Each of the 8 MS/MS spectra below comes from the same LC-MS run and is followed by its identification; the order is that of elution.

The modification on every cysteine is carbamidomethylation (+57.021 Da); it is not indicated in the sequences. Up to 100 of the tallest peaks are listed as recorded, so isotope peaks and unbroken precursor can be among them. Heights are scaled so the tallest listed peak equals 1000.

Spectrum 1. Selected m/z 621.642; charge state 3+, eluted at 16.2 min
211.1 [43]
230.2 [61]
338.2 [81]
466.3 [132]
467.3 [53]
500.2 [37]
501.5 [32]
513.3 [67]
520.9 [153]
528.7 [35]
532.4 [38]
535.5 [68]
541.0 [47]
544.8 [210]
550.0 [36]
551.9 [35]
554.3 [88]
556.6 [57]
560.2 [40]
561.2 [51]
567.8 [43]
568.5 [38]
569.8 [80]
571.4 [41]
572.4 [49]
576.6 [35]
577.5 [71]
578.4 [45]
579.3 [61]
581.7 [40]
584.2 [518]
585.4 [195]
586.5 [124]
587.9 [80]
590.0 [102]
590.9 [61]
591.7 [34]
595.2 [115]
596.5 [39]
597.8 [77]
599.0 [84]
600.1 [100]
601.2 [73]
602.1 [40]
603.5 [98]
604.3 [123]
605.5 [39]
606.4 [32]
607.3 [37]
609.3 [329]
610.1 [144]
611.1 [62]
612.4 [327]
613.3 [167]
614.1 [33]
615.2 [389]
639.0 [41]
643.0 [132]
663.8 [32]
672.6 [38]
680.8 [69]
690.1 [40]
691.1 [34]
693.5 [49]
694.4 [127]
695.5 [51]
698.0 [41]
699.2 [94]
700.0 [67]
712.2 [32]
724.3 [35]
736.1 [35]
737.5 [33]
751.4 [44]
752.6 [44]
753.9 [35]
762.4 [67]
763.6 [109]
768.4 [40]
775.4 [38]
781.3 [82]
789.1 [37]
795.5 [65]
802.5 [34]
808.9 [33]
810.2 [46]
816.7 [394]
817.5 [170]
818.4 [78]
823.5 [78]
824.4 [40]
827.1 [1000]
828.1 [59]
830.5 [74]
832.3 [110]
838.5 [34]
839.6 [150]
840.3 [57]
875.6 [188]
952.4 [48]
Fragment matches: 338.2 y2+; 466.3 y3+; 579.3 y4+; 694.4 y5+; 823.5 y6+; 827.1 y14++; 875.6 y15++; 584.2 y15+++; 211.1 b2+; 751.4 b7+; 838.5 b8+; 520.9 b10++; 643.0 b12++; 699.2 b13++; 763.6 b14++; 467.3 y3+ iso1; 695.5 y5+ iso1; 824.4 y6+ iso1
Possible sequences: {"IPPKSEVSSDEDIQYR": 0.99}
Theoretical neutral mass: 1861.9058 Da | Cleavages seen: 9 of 15 | Stretches of unproven order: P3-V7, S9-D10, Y15-R16

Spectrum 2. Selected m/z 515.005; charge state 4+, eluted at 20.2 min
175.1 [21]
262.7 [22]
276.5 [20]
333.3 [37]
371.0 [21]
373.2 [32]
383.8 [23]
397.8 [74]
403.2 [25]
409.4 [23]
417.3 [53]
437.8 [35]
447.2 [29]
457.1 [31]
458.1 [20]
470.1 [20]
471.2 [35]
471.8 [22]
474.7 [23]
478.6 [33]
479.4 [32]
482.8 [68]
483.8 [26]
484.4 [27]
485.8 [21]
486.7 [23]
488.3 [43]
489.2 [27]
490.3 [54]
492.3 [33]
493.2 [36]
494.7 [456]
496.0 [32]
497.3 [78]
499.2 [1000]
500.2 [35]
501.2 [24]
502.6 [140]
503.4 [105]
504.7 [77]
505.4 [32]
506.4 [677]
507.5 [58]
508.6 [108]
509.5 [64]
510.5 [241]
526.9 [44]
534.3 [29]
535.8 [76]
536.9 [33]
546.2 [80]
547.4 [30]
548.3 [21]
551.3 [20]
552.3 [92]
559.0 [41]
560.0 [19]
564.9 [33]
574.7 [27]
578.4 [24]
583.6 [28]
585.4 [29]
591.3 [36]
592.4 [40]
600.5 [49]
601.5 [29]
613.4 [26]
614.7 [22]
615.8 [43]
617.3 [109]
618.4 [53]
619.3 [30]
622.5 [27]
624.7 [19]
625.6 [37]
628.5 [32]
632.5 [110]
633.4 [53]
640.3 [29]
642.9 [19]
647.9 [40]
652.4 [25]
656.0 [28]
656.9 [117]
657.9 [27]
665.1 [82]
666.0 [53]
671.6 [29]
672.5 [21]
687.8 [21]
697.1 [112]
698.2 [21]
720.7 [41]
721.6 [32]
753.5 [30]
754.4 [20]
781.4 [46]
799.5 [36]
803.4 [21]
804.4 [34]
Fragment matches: 175.1 y1+; 417.3 y3+; 546.2 y4+; 617.3 y5+; 494.7 y8++; 632.5 y10++; 697.1 y11++; 502.6 y12+++; 552.3 b4+; 665.1 b5+; 656.9 b10++; 510.5 precursor-H2O++++; 547.4 y4+ iso1; 618.4 y5+ iso1
Possible sequences: {"EREHLEM[Oxidation]ELEKAEIER": 0.99}
Theoretical neutral mass: 2055.9895 Da | Cleavages seen: 9 of 15 | Stretches of unproven order: E1-H4, M7-E8, L9-E10, I14-E15

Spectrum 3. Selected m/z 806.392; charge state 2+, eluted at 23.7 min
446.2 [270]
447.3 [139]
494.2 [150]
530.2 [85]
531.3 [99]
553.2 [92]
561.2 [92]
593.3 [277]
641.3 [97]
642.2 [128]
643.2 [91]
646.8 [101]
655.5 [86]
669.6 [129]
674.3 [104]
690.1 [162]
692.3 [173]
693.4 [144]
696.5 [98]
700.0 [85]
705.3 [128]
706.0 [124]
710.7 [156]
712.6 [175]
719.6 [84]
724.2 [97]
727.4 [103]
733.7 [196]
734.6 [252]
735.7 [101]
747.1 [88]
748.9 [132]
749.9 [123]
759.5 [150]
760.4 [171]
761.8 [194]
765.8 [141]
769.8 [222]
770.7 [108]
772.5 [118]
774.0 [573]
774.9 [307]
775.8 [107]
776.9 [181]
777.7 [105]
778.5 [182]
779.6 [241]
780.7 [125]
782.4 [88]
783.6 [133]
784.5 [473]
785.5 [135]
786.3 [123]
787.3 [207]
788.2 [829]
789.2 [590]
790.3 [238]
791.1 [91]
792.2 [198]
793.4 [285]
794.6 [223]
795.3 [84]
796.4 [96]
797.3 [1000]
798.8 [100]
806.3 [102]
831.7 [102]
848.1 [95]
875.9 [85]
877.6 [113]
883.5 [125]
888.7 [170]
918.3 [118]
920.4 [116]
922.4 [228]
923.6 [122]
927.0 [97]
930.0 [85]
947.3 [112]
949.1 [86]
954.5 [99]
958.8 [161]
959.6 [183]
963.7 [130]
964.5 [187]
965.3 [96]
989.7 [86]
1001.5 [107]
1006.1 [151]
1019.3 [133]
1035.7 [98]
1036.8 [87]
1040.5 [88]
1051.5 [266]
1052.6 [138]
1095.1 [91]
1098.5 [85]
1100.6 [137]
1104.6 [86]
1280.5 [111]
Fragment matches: 494.2 y4+; 593.3 y5+; 692.3 y6+; 793.4 y7+; 922.4 y8+; 1051.5 y9+; 1280.5 y11+; 561.2 b5+; 690.1 b6+; 920.4 b8+; 1019.3 b9+; 1001.5 b9-H2O+; 1100.6 b10-H2O+; 797.3 precursor-H2O++; 923.6 y8+ iso1; 1052.6 y9+ iso1
Possible sequences: {"TTETQEETVVM[Oxidation]SLK": 0.99}
Theoretical neutral mass: 1610.7709 Da | Cleavages seen: 7 of 13 | Stretches of unproven order: T1-E3, T4-Q5, M11-K14

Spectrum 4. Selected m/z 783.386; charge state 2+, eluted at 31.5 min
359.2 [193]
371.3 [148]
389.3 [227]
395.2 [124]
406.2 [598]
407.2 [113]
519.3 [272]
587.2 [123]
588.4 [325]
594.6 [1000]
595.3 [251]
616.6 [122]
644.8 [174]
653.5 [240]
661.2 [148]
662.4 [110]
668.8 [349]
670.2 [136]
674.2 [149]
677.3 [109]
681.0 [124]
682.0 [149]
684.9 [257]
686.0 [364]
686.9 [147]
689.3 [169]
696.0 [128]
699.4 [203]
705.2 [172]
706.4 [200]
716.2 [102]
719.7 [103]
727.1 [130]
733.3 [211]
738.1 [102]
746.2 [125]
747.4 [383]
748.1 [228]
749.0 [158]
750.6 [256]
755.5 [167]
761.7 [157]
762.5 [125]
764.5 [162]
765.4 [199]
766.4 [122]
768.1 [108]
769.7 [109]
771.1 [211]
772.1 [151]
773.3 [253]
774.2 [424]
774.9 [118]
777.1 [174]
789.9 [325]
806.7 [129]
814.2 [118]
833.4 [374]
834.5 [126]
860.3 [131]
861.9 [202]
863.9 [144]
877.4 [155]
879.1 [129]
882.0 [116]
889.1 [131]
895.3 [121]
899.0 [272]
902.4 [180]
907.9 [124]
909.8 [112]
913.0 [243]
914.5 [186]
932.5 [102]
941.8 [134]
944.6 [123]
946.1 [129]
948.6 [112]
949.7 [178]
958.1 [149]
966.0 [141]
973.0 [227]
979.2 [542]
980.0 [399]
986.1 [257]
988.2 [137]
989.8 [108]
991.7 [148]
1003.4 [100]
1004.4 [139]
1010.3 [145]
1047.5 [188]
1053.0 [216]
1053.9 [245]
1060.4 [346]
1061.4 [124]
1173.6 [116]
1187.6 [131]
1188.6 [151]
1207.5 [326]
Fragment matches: 359.2 y3+; 519.3 y4+; 689.3 y6+; 833.4 y8+; 1003.4 y10+; 1060.4 y11+; 1173.6 y12+; 733.3 b8+; 877.4 b10+; 1047.5 b12+; 1207.5 b13+; 774.2 precursor-H2O++; 834.5 y8+ iso1; 1061.4 y11+ iso1
Possible sequences: {"SAYALGGLGSGLCPDK": 0.90}
Theoretical neutral mass: 1564.7555 Da | Cleavages seen: 7 of 15 | Stretches of unproven order: S1-A4, G7-L8, G9-S10, G11-L12, P14-K16

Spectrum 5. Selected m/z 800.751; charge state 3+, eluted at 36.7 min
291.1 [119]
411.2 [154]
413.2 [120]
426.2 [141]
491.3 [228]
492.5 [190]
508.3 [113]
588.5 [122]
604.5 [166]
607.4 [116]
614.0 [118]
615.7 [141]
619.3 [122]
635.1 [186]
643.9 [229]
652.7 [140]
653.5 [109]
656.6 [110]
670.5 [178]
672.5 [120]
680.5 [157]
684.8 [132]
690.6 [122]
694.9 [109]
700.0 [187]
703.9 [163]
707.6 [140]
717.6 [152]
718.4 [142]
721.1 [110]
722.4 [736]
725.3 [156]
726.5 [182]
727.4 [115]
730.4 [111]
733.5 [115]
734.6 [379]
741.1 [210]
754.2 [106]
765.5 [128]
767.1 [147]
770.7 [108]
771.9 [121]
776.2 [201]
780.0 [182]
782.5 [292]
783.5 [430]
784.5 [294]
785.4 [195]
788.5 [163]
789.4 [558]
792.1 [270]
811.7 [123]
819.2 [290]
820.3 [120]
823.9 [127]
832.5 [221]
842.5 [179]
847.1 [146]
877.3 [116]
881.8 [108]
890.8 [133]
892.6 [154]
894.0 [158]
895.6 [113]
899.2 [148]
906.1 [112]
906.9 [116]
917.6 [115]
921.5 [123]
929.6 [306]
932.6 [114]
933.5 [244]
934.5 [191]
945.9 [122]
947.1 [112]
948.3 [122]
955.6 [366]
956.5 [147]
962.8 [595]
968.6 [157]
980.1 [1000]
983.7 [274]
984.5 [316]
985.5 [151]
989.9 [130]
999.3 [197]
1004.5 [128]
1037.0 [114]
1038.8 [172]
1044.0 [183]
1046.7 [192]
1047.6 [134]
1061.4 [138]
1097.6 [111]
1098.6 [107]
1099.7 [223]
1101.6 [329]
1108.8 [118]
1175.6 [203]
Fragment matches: 291.1 y3+; 491.3 y5+; 832.5 y8+; 933.5 y9+; 1175.6 y11+; 588.5 y11++; 823.9 y15++; 1108.8 y20++; 984.5 b9+; 1097.6 b10+; 670.5 b12++; 734.6 b13++; 842.5 b15++; 955.6 b17++; 999.3 b18++; 413.2 b4-H2O+; 607.4 b6-H2O+; 604.5 y6+ or b11-H2O++
Possible sequences: {"LAVFHGETEIQNQTDLLSLSGK": 0.99}
Theoretical neutral mass: 2399.2333 Da | Cleavages seen: 12 of 21 | Stretches of unproven order: L1-A2, V3-E7, T8-E9, S20-K22

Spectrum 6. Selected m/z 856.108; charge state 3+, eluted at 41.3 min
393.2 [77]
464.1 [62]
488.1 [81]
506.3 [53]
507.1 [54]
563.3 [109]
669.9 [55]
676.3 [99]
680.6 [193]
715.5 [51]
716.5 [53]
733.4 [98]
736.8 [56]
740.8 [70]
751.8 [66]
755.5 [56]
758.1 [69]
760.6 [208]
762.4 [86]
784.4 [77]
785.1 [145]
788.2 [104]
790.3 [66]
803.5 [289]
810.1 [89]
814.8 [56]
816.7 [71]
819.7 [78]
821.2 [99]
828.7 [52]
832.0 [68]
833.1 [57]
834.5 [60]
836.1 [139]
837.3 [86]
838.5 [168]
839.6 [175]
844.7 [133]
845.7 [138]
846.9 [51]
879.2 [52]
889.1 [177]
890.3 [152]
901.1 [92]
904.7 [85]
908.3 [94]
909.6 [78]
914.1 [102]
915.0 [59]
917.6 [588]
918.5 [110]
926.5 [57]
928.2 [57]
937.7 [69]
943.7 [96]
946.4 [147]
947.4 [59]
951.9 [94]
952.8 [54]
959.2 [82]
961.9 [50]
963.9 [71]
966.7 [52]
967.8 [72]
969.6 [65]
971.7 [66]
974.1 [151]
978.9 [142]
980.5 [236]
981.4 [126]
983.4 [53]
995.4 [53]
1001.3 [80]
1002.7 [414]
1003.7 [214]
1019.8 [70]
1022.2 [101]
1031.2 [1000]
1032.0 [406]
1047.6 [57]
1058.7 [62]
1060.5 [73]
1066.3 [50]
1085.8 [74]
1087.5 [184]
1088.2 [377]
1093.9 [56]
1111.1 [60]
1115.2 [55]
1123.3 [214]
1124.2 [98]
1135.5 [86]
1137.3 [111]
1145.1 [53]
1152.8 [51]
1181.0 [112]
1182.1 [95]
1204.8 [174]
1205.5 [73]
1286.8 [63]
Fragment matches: 676.3 y6+; 680.6 y12++; 760.6 y13++; 845.7 y15++; 889.1 y16++; 917.6 y17++; 974.1 y18++; 1031.2 y20++; 1087.5 y21++; 1123.3 y22++; 1204.8 y23++; 803.5 y23+++; 393.2 b4+; 506.3 b5+; 733.4 b8+; 790.3 b9+; 1047.6 b12+; 946.4 b19++; 762.4 a9+; 563.3 y5+ or b6+; 1002.7 y19++ or b20++
Possible sequences: {"SAYALGGLGSGLCPDKETLLDLSTK": 0.99}
Theoretical neutral mass: 2565.2996 Da | Cleavages seen: 11 of 24 | Stretches of unproven order: S1-A2, G11-L12, P14-L19, L20-K25

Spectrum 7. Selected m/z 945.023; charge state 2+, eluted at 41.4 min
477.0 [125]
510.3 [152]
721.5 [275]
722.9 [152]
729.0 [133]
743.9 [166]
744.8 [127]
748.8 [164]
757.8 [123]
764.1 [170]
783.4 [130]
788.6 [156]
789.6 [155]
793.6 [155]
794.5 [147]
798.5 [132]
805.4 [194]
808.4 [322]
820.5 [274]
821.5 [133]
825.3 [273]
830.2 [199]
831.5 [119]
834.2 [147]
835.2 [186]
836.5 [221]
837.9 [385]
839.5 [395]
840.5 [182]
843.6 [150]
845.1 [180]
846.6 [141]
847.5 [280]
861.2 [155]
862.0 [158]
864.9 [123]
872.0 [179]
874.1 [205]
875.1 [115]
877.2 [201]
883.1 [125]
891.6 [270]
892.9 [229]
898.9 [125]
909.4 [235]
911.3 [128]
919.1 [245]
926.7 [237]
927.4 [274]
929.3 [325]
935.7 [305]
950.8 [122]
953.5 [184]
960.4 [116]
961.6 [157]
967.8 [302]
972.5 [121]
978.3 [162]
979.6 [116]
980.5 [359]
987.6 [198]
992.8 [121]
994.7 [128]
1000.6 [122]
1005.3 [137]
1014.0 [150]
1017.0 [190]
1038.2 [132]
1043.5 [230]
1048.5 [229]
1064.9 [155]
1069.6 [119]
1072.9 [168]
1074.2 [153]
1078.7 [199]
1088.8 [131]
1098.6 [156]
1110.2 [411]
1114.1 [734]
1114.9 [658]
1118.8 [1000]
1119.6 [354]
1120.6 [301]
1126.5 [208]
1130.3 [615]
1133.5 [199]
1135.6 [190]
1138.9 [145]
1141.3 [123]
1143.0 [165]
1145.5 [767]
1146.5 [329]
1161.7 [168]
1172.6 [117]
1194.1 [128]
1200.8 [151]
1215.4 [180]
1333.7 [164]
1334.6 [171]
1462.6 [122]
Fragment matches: 820.5 y6+; 1048.5 y8+; 1161.7 y9+; 1333.7 y11+; 1462.6 y12+; 788.6 y13++; 837.9 y14++; 1069.6 b10+; 821.5 y6+ iso1; 1334.6 y11+ iso1
Possible sequences: {"LTVLEGDILDEQFLKR": 0.90}
Theoretical neutral mass: 1888.0306 Da | Cleavages seen: 7 of 15 | Stretches of unproven order: L1-T2, G6-D7, L9-D10, E11-R16

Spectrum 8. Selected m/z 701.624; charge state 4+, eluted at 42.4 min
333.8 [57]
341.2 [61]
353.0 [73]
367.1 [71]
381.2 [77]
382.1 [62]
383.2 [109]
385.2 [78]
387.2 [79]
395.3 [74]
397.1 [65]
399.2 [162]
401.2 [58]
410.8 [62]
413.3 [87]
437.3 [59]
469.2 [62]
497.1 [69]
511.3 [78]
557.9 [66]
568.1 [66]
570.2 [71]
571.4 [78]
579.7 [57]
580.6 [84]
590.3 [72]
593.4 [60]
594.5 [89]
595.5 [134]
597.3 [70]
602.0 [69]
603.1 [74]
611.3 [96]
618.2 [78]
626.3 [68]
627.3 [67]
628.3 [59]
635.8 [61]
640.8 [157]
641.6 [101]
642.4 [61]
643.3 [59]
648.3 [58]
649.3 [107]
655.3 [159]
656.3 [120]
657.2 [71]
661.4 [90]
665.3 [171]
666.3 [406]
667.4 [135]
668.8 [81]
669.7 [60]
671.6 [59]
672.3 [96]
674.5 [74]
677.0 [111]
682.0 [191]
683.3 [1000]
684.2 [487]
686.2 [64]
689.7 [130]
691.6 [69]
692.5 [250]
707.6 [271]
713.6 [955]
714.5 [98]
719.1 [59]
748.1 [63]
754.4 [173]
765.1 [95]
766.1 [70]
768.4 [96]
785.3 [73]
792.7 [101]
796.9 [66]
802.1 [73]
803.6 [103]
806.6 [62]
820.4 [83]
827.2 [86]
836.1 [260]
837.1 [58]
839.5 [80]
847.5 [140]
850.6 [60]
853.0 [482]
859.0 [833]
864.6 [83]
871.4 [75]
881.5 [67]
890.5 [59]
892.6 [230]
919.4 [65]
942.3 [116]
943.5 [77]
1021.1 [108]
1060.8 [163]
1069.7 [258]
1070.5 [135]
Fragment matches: 754.4 y13++; 836.1 y14++; 892.6 y15++; 595.5 y15+++; 942.3 y16++; 1021.1 y18++; 1069.7 y19++; 859.0 y23+++; 666.3 b6+; 820.4 b8+; 649.3 b12++ or b6-NH3+; 713.6 b13++ or y19+++; 667.4 b6+ iso1
Possible sequences: {"TKPPLEPGTVLYEAELSQFAEDIKK": 0.90}
Theoretical neutral mass: 2802.4691 Da | Cleavages seen: 8 of 24 | Stretches of unproven order: T1-K2, P3-E6, E13-K25

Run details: The origin of the sample is Equus caballus. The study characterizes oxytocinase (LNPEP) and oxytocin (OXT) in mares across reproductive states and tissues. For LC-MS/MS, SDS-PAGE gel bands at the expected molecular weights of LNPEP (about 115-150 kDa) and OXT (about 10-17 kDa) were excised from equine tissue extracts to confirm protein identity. Proteins were cut into peptides with trypsin. Recorded on Orbitrap Fusion. Fragment m/z values are accurate only to about 0.5.